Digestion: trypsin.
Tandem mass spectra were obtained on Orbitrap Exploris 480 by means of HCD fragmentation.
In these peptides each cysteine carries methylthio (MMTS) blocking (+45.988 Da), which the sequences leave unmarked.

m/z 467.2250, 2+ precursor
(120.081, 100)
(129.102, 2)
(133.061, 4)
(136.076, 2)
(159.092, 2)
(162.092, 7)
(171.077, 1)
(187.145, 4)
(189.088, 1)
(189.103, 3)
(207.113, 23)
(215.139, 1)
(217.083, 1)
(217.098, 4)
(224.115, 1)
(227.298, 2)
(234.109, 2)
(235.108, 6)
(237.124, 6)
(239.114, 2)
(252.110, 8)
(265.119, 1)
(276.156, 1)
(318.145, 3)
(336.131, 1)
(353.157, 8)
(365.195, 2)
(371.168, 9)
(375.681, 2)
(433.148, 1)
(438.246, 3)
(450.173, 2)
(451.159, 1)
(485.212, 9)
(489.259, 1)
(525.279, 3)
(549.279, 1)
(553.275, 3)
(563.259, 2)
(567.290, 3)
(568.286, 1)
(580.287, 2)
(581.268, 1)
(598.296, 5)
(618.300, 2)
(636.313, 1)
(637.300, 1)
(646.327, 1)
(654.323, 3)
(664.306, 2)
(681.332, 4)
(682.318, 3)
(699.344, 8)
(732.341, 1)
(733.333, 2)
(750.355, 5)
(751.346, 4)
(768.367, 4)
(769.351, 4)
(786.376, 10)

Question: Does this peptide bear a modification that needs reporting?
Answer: No, nothing to report.

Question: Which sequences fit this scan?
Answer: FSTLNHTN
Confidence in the match: 99%

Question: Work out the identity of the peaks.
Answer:
120.081: immonium F
133.061: y1
171.077: internal ST-H2O
187.145: internal TL-CO
189.088: internal ST
207.113: a2
215.139: internal TL
217.083: y2-NH3
217.098: b2-H2O
224.115: internal NH-CO
234.109: y2
235.108: b2
239.114: internal HT
252.110: internal NH
318.145: b3-H2O
353.157: y3-H2O
365.195: internal LNH
371.168: y3
485.212: y4
580.287: y5-H2O
581.268: y5-NH3
598.296: y5
681.332: y6-H2O
699.344: y6
768.367: y7-H2O
769.351: y7-NH3
786.376: y7

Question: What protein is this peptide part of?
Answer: Acetyl-CoA carboxylase 1 (ACC1, Q38970), residues 981 to 988; the same sequence is also encoded elsewhere (other genes: 3).

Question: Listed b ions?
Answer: b2.

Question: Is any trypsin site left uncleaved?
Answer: None were missed.